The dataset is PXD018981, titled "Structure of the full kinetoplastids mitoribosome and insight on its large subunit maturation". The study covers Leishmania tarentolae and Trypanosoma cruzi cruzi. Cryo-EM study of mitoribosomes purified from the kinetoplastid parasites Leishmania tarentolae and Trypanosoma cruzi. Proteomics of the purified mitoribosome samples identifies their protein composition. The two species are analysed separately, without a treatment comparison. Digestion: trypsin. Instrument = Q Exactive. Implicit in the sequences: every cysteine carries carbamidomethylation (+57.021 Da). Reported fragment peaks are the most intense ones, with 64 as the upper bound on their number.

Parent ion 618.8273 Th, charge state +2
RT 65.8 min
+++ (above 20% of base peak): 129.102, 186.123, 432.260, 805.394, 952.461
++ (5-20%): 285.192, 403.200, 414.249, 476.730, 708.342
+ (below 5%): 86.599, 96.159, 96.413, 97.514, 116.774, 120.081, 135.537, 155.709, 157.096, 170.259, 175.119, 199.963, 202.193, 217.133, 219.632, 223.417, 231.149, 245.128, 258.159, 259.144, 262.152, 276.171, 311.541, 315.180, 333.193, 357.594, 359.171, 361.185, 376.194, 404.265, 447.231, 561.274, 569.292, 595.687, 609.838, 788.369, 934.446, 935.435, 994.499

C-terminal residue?
Arginine, symbol R.

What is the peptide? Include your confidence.
1) VGKFPFNANSR - 99%

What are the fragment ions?
| m/z | ion |
|---|---|
| 175.119 | y1 |
| 262.152 | y2 |
| 376.194 | y3 |
| 447.231 | y4 |
| 561.274 | y5 |
| 708.342 | y6 |
| 805.394 | y7 |
| 403.200 | y7++ |
| 952.461 | y8 |
| 476.730 | y8++ |
| 569.292 | y10++ |
| 157.096 | b2 |
| 285.192 | b3 |
| 432.260 | b4 |
| 788.369 | y7-NH3 |
| 934.446 | y8-H2O |
| 935.435 | y8-NH3 |
| 414.249 | b4-H2O |
| 129.102 | a2 |
| 404.265 | a4 |
| 186.123 | internal GK |
| 217.133 | internal FP-CO |
| 245.128 | internal FP |
| 276.171 | internal KF |
| 333.193 | internal GKF |
| 359.171 | internal PFN |
| 120.081 | imm F |

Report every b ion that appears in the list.
b2, b3 and b4.

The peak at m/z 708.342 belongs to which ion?
That's y6 at m/z 708.342, in other words the last 6 residues (FNANSR), charge 1+.

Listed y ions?
y1, y2, y3, y4, y5, y6, y7, y8 and y10.